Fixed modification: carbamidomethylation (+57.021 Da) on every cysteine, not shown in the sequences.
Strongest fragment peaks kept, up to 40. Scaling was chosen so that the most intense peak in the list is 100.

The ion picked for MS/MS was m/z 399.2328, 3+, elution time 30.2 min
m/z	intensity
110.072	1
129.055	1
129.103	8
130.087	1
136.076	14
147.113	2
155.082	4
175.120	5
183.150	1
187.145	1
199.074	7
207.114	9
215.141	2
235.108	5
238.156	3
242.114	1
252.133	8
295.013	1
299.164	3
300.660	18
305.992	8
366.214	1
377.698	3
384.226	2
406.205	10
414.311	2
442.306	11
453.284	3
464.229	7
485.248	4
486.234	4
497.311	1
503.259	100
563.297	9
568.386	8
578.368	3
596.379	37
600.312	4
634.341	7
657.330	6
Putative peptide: KTLVPGPPGSSR [near certain]
Modified residues: none
Theoretical neutral mass: 1194.6721 Da
From protein: Peptidyl-prolyl cis-trans isomerase FKBP8 (FKBP8, Q14318)
Taxon: Homo sapiens
Neutral mass: 1194.677 Da
Identified fragments: 175.120 is y1, 406.205 is y4, 503.259 is y5, 252.133 is y5 2+, 600.312 is y6, 300.660 is y6 2+, 657.330 is y7, 377.698 is y8 2+, 442.306 is b4, 596.379 is b6, 485.248 is y5-H2O, 486.234 is y5-NH3, 578.368 is b6-H2O, 414.311 is a4, 568.386 is a6, 155.082 is internal PG, 187.145 is internal TL-CO, 215.141 is internal TL, 242.114 is internal PGS

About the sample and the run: This one is from Homo sapiens. Digestion protease: trypsin. Tandem mass spectra were obtained by HCD.